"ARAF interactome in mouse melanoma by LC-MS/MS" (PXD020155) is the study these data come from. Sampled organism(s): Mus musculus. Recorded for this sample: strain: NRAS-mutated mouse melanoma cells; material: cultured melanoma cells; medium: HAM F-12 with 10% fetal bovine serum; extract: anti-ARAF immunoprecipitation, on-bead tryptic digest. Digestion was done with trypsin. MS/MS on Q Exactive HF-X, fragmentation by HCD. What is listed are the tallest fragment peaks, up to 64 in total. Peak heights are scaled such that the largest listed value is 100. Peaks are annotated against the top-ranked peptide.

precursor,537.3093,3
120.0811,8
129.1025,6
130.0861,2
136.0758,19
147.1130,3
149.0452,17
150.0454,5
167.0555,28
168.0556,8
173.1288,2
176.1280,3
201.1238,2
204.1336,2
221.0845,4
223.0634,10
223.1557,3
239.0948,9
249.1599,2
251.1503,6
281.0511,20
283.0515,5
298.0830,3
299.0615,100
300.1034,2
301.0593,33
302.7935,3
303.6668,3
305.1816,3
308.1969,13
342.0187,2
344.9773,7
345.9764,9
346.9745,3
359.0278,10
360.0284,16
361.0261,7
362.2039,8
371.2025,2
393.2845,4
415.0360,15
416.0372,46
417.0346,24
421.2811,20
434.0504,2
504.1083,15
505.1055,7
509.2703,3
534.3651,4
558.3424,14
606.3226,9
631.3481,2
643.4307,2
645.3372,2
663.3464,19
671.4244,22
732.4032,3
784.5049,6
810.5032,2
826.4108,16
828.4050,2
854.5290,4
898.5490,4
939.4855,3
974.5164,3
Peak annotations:
mz,ion
147.11,y1 +K
204.13,y2 +G
305.18,y3 +T
362.20,y4 +G
509.27,y5 +F
606.32,y6 +P
303.67,y6++
663.35,y7 +G
826.41,y8 +Y
939.49,y9 +I
251.15,b2 +HI
558.34,b5 +PPL
671.42,b6 +L
784.50,b7 +I
732.40,b14++
129.10,y1-H2O
130.09,y1-NH3
645.34,y7-H2O
223.16,a2
643.43,a6
308.20,int. IPP
421.28,int. IPPL
534.37,int. PPLLI
120.08,Imm-F
136.08,Imm-Y
Peptide: HIPPLLIYGPFGTGK
Conf.: 99%
Modifications: none
Chemical formula: C79H120N18O18
Precursor mass error: +2.0 ppm
Share of listed intensity explained: 31%
Bond coverage: 11 of 14
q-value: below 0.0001
Source protein: 3'-5' exoribonuclease HELZ2 (Helz2, E9QAM5)
Position in protein: 782-796
Neutral mass: 1608.906 Da
Stretches of unproven order: H1-I2, P3-L5